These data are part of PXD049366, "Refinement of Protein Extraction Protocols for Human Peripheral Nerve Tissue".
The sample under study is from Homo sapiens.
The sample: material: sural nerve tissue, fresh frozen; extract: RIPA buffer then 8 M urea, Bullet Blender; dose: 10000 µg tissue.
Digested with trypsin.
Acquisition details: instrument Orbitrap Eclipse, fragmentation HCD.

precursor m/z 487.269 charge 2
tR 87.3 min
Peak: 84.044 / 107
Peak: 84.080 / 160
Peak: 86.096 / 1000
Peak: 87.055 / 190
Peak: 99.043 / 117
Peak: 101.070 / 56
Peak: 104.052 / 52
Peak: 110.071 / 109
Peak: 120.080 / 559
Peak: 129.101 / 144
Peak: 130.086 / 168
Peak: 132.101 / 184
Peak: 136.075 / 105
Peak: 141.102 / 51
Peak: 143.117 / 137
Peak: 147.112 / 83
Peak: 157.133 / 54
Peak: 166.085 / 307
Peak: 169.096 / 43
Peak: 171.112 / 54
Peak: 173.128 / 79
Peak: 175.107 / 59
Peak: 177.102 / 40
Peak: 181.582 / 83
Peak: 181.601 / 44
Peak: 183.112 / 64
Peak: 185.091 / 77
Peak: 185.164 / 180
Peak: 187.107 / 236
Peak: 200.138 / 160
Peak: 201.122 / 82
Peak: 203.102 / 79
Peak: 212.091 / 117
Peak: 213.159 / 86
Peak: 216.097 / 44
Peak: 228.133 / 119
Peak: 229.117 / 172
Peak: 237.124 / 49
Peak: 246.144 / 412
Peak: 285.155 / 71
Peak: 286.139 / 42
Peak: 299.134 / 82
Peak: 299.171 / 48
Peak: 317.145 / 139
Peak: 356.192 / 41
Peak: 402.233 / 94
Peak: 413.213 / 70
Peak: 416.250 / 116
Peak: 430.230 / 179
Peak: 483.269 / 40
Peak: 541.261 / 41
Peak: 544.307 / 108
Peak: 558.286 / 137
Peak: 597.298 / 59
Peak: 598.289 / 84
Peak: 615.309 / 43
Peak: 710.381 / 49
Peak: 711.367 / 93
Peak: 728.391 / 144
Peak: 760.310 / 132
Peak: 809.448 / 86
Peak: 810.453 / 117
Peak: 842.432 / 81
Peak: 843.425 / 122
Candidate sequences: {"TTNIQGINL": "confident"}
PTMs: none; Calculated mass: 972.5240 Da; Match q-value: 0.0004; Specificity: one end was not made by the enzyme; Order not shown by the fragments: none
Labelled peaks: 84.04 imm(Q-17), 86.10 imm(L/I), 87.06 imm(N), 101.07 imm(Q), 132.10 y1, 143.12 internal-GI-28, 171.11 internal-GI, 175.11 a2, 185.09 b2-18, 203.10 b2, 216.10 internal-TN, 228.13 y2-18, 229.12 y2-17, 246.14 y2, 285.16 internal-GIN, 299.13 b3-18, 299.17 internal-IQG, 317.15 b3, 356.19 internal-NIQ, 402.23 a4, 413.21 internal-NIQG, 416.25 y4, 430.23 b4, 541.26 b5-17, 544.31 y5, 558.29 b5, 597.30 b6-18, 615.31 b6, 710.38 b7-18, 711.37 b7-17, 728.39 b7, 842.43 b8